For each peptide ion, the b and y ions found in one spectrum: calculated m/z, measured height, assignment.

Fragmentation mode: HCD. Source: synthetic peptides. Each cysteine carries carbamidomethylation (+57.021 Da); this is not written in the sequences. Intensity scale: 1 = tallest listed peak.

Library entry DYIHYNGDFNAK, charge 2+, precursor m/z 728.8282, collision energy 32
(147.113, 0.50) <y1>
(218.150, 0.30) <y2>
(279.098, 0.39) <b2>
(332.193, 0.18) <y3>
(479.261, 0.34) <y4>
(529.241, 0.36) <b4>
(533.241, 1.00) <y9++>
(589.783, 0.18) <y10++>
(651.310, 0.12) <y6>
(671.315, 0.11) <y11++>
(692.304, 0.16) <b5>
(765.353, 0.51) <y7>
(863.368, 0.08) <b7>
(928.416, 0.88) <y8>
(978.395, 0.37) <b8>
(1065.475, 0.56) <y9>
(1239.506, 0.19) <b10>
(1310.544, 0.10) <b11>

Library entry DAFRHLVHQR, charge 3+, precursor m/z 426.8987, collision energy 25
(175.119, 0.10) <y1>
(187.071, 0.07) <b2>
(220.622, 0.30) <y3++>
(270.156, 0.15) <y4++>
(303.178, 0.17) <y2>
(314.154, 0.21) <b5++>
(326.698, 0.20) <y5++>
(370.696, 0.50) <b6++>
(395.228, 0.06) <y6++>
(420.230, 0.27) <b7++>
(440.236, 1.00) <y3>
(473.278, 0.10) <y7++>
(488.759, 0.06) <b8++>
(490.241, 0.07) <b4>
(539.305, 0.57) <y4>
(546.812, 0.58) <y8++>
(552.789, 0.03) <b9++>
(582.331, 0.05) <y9++>
(627.300, 0.67) <b5>
(652.389, 0.10) <y5>
(740.384, 0.21) <b6>
(789.448, 0.02) <y6>
(839.452, 0.15) <b7>

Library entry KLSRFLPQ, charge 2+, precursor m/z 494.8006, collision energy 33
(147.076, 0.27) <y1>
(242.186, 0.04) <b2>
(244.129, 1.00) <y2>
(357.213, 0.03) <y3>
(373.240, 0.07) <b6++>
(421.766, 0.20) <b7++>
(485.319, 0.03) <b4>
(632.388, 0.04) <b5>
(660.383, 0.01) <y5>
(745.472, 0.36) <b6>
(747.415, 0.34) <y6>
(860.499, 0.32) <y7>

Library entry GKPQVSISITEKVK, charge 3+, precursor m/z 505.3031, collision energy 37
(147.113, 0.30) <y1>
(186.124, 0.34) <b2>
(206.121, 0.02) <b4++>
(246.181, 0.16) <y2>
(283.176, 0.02) <b3>
(299.171, 0.06) <b6++>
(302.687, 0.07) <y5++>
(374.276, 0.24) <y3>
(399.229, 0.02) <b8++>
(402.745, 0.04) <y7++>
(411.235, 0.09) <b4>
(502.803, 0.02) <y9++>
(503.319, 0.24) <y4>
(510.303, 0.13) <b5>
(597.336, 0.30) <b6>
(604.366, 1.00) <y5>
(664.893, 0.08) <y12++>
(710.420, 0.08) <b7>
(717.451, 0.26) <y6>
(797.452, 0.13) <b8>
(804.483, 0.51) <y7>
(917.567, 0.10) <y8>
(1004.599, 0.23) <y9>
(1103.667, 0.16) <y10>
(1231.726, 0.02) <y11>

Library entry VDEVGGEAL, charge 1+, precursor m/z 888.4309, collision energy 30
(132.102, 0.04) <y1>
(203.139, 0.14) <y2>
(215.103, 0.28) <b2>
(344.145, 1.00) <b3>
(389.203, 0.03) <y4>
(443.214, 0.18) <b4>
(446.225, 0.08) <y5>
(500.235, 0.06) <b5>
(545.293, 0.07) <y6>
(557.257, 0.08) <b6>
(686.299, 0.12) <b7>
(757.336, 0.09) <b8>

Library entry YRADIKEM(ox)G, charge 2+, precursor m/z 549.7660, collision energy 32
(223.075, 0.38) <y2>
(320.172, 0.09) <b2>
(352.117, 0.08) <y3>
(374.211, 0.04) <b6++>
(391.209, 0.03) <b3>
(438.732, 0.64) <b7++>
(506.236, 1.00) <b4>
(512.250, 0.22) <b8++>
(593.296, 0.15) <y5>
(619.320, 0.53) <b5>
(747.415, 0.95) <b6>
(779.360, 0.09) <y7>
(876.457, 0.46) <b7>

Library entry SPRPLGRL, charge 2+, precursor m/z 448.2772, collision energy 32
(132.102, 0.20) <y1>
(185.092, 0.10) <b2>
(341.193, 0.24) <b3>
(356.235, 0.09) <y6++>
(382.730, 0.31) <b7++>
(404.761, 0.08) <y7++>
(458.309, 0.05) <y4>
(551.330, 0.11) <b5>
(555.361, 1.00) <y5>
(608.352, 0.21) <b6>

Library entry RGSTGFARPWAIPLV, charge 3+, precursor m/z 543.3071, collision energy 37
(118.086, 0.19) <y1>
(231.170, 0.08) <y2>
(328.223, 0.20) <y3>
(417.222, 0.08) <b8++>
(459.231, 0.02) <b5>
(558.789, 0.12) <b10++>
(594.307, 1.00) <b11++>
(606.299, 0.02) <b6>
(613.856, 0.06) <y11++>
(650.849, 0.72) <b12++>
(699.375, 0.08) <b13++>
(755.917, 0.09) <b14++>
(1187.607, 0.01) <b11>

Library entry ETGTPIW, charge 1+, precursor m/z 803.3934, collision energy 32
(205.097, 0.12) <y1>
(231.098, 0.09) <b2>
(318.181, 0.22) <y2>
(389.167, 0.11) <b4>
(415.234, 1.00) <y3>
(486.219, 0.05) <b5>
(516.282, 0.05) <y4>
(599.304, 0.05) <b6>